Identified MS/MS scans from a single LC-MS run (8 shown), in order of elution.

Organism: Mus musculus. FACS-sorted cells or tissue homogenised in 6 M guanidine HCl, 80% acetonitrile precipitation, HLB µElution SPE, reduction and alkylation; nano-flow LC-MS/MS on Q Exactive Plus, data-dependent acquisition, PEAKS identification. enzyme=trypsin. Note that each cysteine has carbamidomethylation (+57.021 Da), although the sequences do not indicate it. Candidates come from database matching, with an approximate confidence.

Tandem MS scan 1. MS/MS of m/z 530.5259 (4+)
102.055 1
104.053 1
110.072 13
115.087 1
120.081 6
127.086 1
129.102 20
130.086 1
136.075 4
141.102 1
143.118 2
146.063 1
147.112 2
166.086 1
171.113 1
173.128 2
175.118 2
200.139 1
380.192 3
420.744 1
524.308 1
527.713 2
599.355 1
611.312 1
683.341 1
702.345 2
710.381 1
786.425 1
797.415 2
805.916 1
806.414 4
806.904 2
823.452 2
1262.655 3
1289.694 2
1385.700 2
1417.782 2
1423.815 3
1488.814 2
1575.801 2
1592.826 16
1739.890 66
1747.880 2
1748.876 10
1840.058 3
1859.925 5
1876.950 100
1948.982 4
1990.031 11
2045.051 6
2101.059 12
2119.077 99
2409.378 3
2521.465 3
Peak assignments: 175.12 = y1 +R; 420.74 = y8++; 1262.66 = y12; 1592.83 = y15 +SSR; 1739.89 = y16 +F; 1876.95 = y17 +H; 1990.03 = y18 +I; 380.19 = b3 +[+42.0106]-SIH; 823.45 = y8-NH3; 1575.80 = y15-NH3; 1859.93 = y17-NH3; 102.06 = a1; 2119.08 = parent; 110.07 = immonium H; 120.08 = immonium F; 136.08 = immonium Y
Possible identities:
  [+42.0106]-SIHFSSRSTAYPGRGAQVR, probable, 90%

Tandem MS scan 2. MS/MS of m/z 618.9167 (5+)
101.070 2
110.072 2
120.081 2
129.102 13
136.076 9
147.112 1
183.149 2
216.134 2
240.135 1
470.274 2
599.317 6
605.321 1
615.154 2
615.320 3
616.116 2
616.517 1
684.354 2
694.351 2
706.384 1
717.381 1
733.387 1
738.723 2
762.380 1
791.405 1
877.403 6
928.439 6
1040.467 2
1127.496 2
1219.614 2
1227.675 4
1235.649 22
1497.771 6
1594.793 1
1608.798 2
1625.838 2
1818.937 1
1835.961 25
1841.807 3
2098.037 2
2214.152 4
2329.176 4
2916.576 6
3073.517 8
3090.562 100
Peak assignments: 928.44 = y7; 1497.77 = y12; 1625.84 = y13 +Q; 1835.96 = y15 +PI; 2214.15 = y18 +YSK; 738.72 = y18+++; 2329.18 = y19 +D; 470.27 = b4; 599.32 = b5 +E; 762.38 = b6 +Y; 877.40 = b7 +D; 1040.47 = b8 +Y; 1127.50 = b9 +S; 1608.80 = y13-NH3; 1818.94 = y15-NH3; 120.08 = b2-NH3++; 615.32 = parent-H2O^5; 3090.56 = parent; 101.07 = immonium Q; 110.07 = immonium H; 136.08 = immonium Y
Possible identities:
  VRVDEYDYSKPIQGQQKKPFGEHWR, probable, 90%

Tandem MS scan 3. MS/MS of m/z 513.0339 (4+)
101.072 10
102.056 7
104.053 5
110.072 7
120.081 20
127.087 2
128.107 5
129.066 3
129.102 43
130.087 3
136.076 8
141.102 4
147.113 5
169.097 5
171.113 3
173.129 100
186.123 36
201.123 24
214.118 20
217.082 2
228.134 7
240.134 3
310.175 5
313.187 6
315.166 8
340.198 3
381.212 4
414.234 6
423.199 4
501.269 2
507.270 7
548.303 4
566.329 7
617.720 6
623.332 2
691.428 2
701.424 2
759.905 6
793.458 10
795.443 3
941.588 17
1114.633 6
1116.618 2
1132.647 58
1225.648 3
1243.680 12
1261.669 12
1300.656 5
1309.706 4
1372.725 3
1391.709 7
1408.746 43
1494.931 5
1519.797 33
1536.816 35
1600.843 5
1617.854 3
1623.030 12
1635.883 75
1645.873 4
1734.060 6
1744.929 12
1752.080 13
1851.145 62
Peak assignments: 147.11 = y1 +K; 310.18 = y2 +Y; 381.21 = y3 +A; 566.33 = y5 +GK; 793.46 = y8 +GAV; 1132.65 = y11 +PNK; 1408.75 = y13 +FE; 1536.82 = y14 +Q; 1635.88 = y15 +V; 201.12 = b2 +TV; 315.17 = b3 +N; 414.23 = b4 +V; 129.10 = y1-H2O; 130.09 = y1-NH3; 1243.68 = y12-H2O; 1519.80 = y14-NH3; 759.91 = y14-H2O++; 173.13 = a2; 129.07 = int. GA; 171.11 = int. AV; 186.12 = int. KG; 214.12 = int. VN; 228.13 = int. VQ; 313.19 = int. VNV; 340.20 = int. PNK; 101.07 = immonium Q; 102.06 = immonium E; 120.08 = immonium F; 136.08 = immonium Y
Possible identities:
  TVNVVQFEPNKGAVGKAYK, confident, 99%

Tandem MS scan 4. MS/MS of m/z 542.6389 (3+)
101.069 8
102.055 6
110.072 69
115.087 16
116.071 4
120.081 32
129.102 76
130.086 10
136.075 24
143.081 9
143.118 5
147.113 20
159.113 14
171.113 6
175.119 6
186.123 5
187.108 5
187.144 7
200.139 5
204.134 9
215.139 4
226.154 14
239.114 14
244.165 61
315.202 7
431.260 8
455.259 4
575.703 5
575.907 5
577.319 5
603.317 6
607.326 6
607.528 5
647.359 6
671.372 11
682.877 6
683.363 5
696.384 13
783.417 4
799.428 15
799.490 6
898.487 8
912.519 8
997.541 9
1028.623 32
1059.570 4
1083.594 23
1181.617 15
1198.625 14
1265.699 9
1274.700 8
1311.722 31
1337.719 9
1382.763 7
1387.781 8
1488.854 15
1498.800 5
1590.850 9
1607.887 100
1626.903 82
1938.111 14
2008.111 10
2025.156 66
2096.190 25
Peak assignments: 147.11 = y1 +K; 244.17 = y2 +P; 315.20 = y3 +A; 671.37 = y6 +ENL; 799.43 = y7 +Q; 912.52 = y8 +L; 1059.57 = y9 +F; 1274.70 = y11 +SK; 1387.78 = y12 +I; 1488.85 = y13 +T; 239.11 = b2 +HT; 1198.63 = b10; 1311.72 = b11 +L; 1382.76 = b12 +A; 129.10 = y1-H2O; 130.09 = y1-NH3; 226.15 = y2-H2O; 696.38 = b6-H2O; 1181.62 = b10-NH3; 647.36 = b11-H2O++; 682.88 = b12-H2O++; 683.36 = b12-NH3++; 101.07 = immonium Q; 102.06 = immonium E; 110.07 = immonium H; 120.08 = immonium F
Possible identities:
  HTISKFLQENLAPK, confident, 99%

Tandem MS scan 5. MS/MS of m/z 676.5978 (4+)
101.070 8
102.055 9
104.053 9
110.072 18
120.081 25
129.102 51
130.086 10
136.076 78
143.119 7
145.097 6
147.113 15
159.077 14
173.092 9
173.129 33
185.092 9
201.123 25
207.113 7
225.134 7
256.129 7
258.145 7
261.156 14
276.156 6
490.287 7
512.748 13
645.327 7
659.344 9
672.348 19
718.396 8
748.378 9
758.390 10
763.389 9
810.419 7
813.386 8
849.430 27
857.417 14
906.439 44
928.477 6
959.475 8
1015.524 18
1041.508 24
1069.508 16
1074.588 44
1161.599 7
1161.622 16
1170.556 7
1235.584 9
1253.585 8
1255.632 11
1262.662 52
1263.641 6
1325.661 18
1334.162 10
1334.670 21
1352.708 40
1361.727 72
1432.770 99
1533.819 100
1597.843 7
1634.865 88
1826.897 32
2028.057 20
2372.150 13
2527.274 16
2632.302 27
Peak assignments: 147.11 = y1 +K; 276.16 = y2 +E; 490.29 = y4 +TL; 718.40 = y6 +EV; 1074.59 = y9 +PMK; 1161.62 = y10 +S; 1262.66 = y11 +T; 1361.73 = y12 +V; 1432.77 = y13 +A; 1533.82 = y14 +T; 1634.87 = y15 +T; 2632.30 = y25; 159.08 = b2 +AS; 849.43 = b9; 906.44 = b10 +G; 1069.51 = b11 +Y; 1170.56 = b12 +T; 129.10 = y1-H2O; 130.09 = y1-NH3; 258.15 = y2-H2O; 2527.27 = y24-H2O; 1253.59 = b13-H2O; 1041.51 = a11; 672.35 = parent-NH3++++; 145.10 = int. TA-CO; 173.09 = int. TA; 173.13 = int. VT-CO; 185.09 = int. SP; 201.12 = int. VT; 256.13 = int. TGP; 102.06 = immonium E; 104.05 = immonium M; 110.07 = immonium H; 136.08 = immonium Y
Possible identities:
  ASTGPHLANGYTTAVTSPMKEVTLEK, confident, 99%

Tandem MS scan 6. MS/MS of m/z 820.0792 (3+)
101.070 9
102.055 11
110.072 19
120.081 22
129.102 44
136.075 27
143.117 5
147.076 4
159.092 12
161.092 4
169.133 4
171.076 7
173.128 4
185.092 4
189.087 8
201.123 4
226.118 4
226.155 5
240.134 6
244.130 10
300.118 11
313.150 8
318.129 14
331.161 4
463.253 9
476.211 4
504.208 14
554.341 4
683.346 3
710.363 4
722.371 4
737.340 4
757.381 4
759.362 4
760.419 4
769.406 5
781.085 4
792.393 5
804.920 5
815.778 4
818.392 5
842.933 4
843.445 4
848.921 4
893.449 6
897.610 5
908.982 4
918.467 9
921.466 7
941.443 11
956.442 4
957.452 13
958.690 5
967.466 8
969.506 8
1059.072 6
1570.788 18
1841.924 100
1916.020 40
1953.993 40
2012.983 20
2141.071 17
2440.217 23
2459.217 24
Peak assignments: 147.08 = y1 +Q; 463.25 = y4 +TKS; 921.47 = y8; 1570.79 = y13; 1841.92 = y16 +GTL; 2141.07 = y18 +WI; 757.38 = y19+++ +E; 189.09 = b2 +TS; 318.13 = b3 +E; 504.21 = b4 +W; 769.41 = b13++; 171.08 = b2-H2O; 300.12 = b3-H2O; 969.51 = b9-H2O; 161.09 = a2; 476.21 = a4; 101.07 = immonium Q; 102.06 = immonium E; 110.07 = immonium H; 159.09 = immonium W
Possible identities:
  TSEWIGTLVEQHRETLDTKSQ, probable, 90%

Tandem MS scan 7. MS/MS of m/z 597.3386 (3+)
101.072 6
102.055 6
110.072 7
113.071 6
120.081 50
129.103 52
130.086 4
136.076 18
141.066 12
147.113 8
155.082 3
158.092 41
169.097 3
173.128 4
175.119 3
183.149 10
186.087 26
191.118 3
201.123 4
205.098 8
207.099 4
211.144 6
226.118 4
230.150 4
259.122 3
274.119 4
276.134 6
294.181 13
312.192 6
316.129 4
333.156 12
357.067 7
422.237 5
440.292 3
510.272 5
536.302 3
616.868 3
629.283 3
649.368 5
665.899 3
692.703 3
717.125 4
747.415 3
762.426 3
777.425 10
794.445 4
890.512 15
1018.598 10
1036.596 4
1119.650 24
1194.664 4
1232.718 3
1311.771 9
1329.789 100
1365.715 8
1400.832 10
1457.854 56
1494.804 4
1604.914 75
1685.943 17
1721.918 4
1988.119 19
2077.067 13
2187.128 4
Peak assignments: 147.11 = y1 +K; 294.18 = y2 +F; 422.24 = y3 +Q; 649.37 = y5 +NI; 777.43 = y6 +Q; 890.51 = y7 +L; 1018.60 = y8 +K; 1119.65 = y9 +T; 616.87 = y10++ +L; 1329.79 = y11 +P; 1400.83 = y12 +A; 1457.85 = y13 +G; 1604.91 = y14 +F; 186.09 = b2 +NA; 333.16 = b3 +F; 129.10 = y1-H2O; 130.09 = y1-NH3; 1311.77 = y11-H2O; 794.45 = y14-NH3++; 316.13 = b3-NH3; 158.09 = a2; 169.10 = int. AP; 183.15 = int. PL-CO; 205.10 = int. FG; 211.14 = int. PL; 226.12 = int. GAP; 230.15 = int. TK; 276.13 = int. QF; 312.19 = int. PLT; 101.07 = immonium Q; 120.08 = immonium F
Possible identities:
  NAFGAPLTKLQNIQFK, confident, 99%

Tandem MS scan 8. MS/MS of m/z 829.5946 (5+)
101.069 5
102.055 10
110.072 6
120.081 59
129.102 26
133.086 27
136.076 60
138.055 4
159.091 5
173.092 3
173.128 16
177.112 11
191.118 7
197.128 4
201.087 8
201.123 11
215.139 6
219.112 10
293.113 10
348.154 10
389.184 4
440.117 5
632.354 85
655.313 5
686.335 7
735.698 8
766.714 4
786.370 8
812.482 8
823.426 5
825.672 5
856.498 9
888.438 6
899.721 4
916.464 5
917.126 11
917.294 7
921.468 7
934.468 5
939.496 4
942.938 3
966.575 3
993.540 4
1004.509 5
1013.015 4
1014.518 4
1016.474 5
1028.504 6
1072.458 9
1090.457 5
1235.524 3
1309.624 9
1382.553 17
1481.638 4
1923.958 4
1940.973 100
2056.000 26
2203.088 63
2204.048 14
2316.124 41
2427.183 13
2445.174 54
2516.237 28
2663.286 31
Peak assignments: 632.35 = y5; 1940.97 = y16; 2056.00 = y17 +D; 1028.50 = y17++; 2203.09 = y18 +F; 2316.12 = y19 +L; 2445.17 = y20 +E; 2516.24 = y21 +A; 2663.29 = y22 +F; 888.44 = y22+++; 921.47 = y23+++ +V; 201.12 = b2 +TV; 389.18 = b4 +GM; 1090.46 = b11; 1382.55 = b13 +YE; 1481.64 = b14 +V; 129.10 = y1-H2O; 1923.96 = y16-NH3; 2427.18 = y20-H2O; 1072.46 = b11-H2O; 1235.52 = b12-H2O; 173.13 = a2; 173.09 = int. AE-CO; 191.12 = int. FA-CO; 197.13 = int. PV; 201.09 = int. AE; 219.11 = int. FA; 293.11 = int. YE; 348.15 = int. FAE; 101.07 = immonium Q; 102.06 = immonium E; 110.07 = immonium H; 120.08 = immonium F; 136.08 = immonium Y
Possible identities:
  TVGMVAGDEETYEVFAELFDPVIQERHNGYDPRTMK, probable, 90%